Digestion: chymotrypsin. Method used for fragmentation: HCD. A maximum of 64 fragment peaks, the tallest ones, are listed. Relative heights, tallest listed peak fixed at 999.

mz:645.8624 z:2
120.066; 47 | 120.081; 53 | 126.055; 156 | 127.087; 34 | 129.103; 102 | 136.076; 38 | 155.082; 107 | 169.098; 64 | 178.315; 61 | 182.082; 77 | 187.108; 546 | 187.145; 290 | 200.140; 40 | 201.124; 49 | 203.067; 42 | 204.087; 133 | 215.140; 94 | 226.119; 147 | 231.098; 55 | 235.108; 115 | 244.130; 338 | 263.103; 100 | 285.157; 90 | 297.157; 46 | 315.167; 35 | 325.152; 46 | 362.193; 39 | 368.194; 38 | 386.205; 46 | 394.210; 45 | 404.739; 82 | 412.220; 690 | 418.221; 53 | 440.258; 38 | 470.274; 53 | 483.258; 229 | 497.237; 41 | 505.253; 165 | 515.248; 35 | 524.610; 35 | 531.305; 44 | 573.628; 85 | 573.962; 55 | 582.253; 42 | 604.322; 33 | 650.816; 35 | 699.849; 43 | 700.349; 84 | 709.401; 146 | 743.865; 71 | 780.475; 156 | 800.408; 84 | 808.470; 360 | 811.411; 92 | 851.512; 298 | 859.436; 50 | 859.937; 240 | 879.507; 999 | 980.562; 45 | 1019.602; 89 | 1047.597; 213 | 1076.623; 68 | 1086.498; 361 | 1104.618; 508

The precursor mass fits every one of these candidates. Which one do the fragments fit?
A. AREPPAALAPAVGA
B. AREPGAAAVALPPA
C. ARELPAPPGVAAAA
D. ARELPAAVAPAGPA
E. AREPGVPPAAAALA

Option D, ARELPAAVAPAGPA. For the b and y ions, the match counts are 0 for A, 4 for B, 1 for C, 13 for D and 1 for E.

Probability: 99%
Ion assignments: 127.087 GP-CO internal; 155.082 GP internal; 169.098 y2-H2O; 187.108 y2; 226.119 y3-H2O; 244.130 y3; 297.157 y4-H2O; 315.167 y4; 404.739 b8++; 412.220 y5; 440.258 b9++; 470.274 b4; 483.258 y6; 709.401 b7; 780.475 a8; 808.470 b8; 851.512 a9; 879.507 b9; 1019.602 a11; 1047.597 b11; 1076.623 a12; 1104.618 b12